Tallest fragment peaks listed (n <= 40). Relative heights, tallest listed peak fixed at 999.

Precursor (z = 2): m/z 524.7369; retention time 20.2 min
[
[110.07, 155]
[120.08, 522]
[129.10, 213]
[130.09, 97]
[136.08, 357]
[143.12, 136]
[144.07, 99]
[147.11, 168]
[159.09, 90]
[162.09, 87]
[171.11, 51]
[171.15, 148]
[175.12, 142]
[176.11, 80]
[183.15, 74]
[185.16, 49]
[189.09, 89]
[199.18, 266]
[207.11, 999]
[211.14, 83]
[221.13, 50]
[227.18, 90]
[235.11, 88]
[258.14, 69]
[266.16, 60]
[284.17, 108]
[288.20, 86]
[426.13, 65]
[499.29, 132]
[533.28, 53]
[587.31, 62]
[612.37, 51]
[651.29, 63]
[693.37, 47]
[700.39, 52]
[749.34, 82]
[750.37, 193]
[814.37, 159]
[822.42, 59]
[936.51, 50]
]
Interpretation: SFYDM[Oxidation]LEK
Probability: 90%
Modified residues: oxidation on M5; Molecular formula: C47H69N9O16S; Mass error: +0.9 ppm; Explained intensity: 55%; Measured neutral mass: 1047.459 Da
Assignments:
120.08,Imm-F
129.10,y1-H2O
130.09,y1-NH3
136.08,Imm-Y
147.11,y1
207.11,a2
235.11,b2
258.14,y2-H2O
426.13,YDM[Oxidation] internal
587.31,y5-CH4SO
651.29,y5
750.37,y6-CH4SO
814.37,y6

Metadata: Proteins were proteolysed with trypsin. Acquired on Q Exactive.